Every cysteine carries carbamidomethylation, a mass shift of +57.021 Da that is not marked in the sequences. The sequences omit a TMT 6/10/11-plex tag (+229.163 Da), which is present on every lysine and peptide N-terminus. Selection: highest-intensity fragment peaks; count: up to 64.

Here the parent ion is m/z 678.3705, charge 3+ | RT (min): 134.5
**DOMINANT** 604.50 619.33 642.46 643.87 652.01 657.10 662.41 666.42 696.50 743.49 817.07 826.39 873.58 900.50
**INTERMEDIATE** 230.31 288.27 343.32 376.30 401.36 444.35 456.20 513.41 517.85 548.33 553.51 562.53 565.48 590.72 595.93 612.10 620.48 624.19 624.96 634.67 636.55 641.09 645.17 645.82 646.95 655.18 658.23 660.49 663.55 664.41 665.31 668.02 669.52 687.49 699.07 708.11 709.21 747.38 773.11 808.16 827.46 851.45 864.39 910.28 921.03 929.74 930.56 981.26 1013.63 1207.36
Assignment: TLPTPSPEAYQAM(ox)LLR 99%
Modifications: oxidation on M13
Explained intensity: 54%
Residues the ladder does not order: T1-L2, P3-T4, P5-S6, P7-A9, L15-R16
Interpreted peaks: 604.50 = y10 2+, 642.46 = b4, 826.39 = b6, 696.50 = y12 2+, 873.58 = b14 2+, 743.49 = b12 2+, 619.33 = y5, 643.87 = b10 2+, 817.07 = b13 2+, 562.53 = b9 2+, 747.38 = y6, 910.28 = y7, 548.33 = y4, 687.49 = y12-H2O 2+, 553.51 = b9-H2O 2+, 401.36 = y3, 513.41 = a3, 620.48 = y5 isotope, 827.46 = b6 isotope, 444.35 = b2, 517.85 = b8-H2O 2+, 708.11 = b11 2+, 288.27 = y2, 699.07 = b11-H2O 2+, 921.03 = b15-H2O 2+, 864.39 = b14-H2O 2+

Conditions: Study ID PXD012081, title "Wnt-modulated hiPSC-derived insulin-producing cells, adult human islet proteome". The biological source of the sample is Homo sapiens. Cleavage enzyme: trypsin. Measured on Orbitrap Fusion (CID). Low-resolution MS/MS; allow 0.5 m/z on fragment masses.